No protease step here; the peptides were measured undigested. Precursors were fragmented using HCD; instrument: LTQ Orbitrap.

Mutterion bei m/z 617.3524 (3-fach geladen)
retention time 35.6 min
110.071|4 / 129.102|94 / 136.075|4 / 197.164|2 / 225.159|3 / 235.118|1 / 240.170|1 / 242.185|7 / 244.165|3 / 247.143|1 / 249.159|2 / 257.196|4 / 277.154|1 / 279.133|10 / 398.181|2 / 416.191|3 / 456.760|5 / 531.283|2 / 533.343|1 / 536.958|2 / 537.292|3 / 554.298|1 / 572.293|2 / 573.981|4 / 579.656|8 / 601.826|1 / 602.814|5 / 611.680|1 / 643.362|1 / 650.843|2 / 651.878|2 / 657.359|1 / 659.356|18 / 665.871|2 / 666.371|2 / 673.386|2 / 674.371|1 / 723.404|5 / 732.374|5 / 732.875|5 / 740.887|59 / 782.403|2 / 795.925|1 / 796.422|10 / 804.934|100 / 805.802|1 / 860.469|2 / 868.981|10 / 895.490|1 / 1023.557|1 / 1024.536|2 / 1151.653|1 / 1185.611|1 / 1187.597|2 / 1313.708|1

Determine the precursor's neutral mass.
1849.035 Da, obtained as 3 × (m/z − 1.00728).

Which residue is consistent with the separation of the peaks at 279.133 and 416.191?
The observed gap, 137.058, agrees with the residue mass of histidine (H), 137.059.

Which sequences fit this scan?
LKKYLYEIARRHPY
Probability correct: 99%

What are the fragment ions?
immonium H (110.071); immonium Y (136.075); b2-NH3 (225.159); int HP (235.118); b2 (242.185); int YL-CO (249.159); int KK (257.196); int YL (277.154); y2 (279.133); y3-H2O (398.181); y3 (416.191); y7 2+ (456.760); b4 (533.343); y12 3+ (536.958); y12 3+ M+1 (537.292); y4 (572.293); y13 3+ (579.656); y9 2+ (602.814); precursor-NH3 3+ (611.680); y10-NH3 2+ (650.843); y10 2+ (659.356); y11-NH3 2+ (732.374); y11-NH3 2+ M+1 (732.875); y11 2+ (740.887); y6-NH3 (782.403); y12-H2O 2+ (795.925); y12-NH3 2+ (796.422); y12 2+ (804.934); y13-NH3 2+ (860.469); y13 2+ (868.981); y7-NH3 (895.490); y8-NH3 (1024.536); y9-NH3 (1187.597)